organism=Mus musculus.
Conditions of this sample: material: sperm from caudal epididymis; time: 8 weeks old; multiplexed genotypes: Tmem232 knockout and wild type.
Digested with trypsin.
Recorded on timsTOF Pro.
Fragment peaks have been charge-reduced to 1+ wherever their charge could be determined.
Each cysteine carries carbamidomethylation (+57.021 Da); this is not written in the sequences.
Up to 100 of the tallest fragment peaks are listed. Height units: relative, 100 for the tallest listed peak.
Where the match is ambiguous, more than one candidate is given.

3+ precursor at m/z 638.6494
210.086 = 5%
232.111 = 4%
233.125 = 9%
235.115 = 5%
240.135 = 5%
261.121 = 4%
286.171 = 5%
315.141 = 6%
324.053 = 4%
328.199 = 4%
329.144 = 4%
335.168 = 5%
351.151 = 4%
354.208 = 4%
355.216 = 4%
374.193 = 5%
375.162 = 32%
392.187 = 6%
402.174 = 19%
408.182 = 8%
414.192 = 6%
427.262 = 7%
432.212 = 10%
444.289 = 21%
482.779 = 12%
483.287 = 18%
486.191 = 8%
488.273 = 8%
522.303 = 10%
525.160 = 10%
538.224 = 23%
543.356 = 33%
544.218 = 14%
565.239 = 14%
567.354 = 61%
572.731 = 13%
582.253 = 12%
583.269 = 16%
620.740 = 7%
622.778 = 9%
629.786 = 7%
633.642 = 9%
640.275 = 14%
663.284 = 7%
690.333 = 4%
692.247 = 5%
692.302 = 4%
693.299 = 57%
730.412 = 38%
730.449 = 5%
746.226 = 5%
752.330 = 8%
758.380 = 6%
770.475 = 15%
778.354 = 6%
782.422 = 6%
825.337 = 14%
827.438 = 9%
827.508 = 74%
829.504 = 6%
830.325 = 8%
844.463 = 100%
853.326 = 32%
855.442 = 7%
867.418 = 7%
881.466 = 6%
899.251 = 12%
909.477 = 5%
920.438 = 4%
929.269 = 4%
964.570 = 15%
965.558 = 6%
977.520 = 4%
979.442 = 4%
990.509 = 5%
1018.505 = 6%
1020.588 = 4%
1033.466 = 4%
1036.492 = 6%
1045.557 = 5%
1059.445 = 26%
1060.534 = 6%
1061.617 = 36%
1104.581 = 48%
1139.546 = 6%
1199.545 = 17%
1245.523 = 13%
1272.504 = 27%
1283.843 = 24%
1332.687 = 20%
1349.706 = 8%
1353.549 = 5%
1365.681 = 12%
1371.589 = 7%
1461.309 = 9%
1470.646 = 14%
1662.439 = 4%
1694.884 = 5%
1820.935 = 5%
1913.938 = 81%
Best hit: QGFS[-18.0106]YQCPHGQVVVAVR - likely
Identified fragments: 1913.94 = p, 827.51 = y8, 693.30 = b6, 1061.62 = y10, 543.36 = y5, 853.33 = b7, 1272.50 = b11, 444.29 = y4, 1332.69 = y12-NH3, 402.17 = b4, 964.57 = y9, 770.48 = y7, 544.22 = b9²⁺, 1470.65 = b13, 565.24 = b5, 572.73 = b10²⁺, 482.78 = y9²⁺, 1349.71 = y12, 1371.59 = b12, 427.26 = y4-NH3, 315.14 = b3-H2O, 1353.55 = b12-H2O, 328.20 = y3-NH3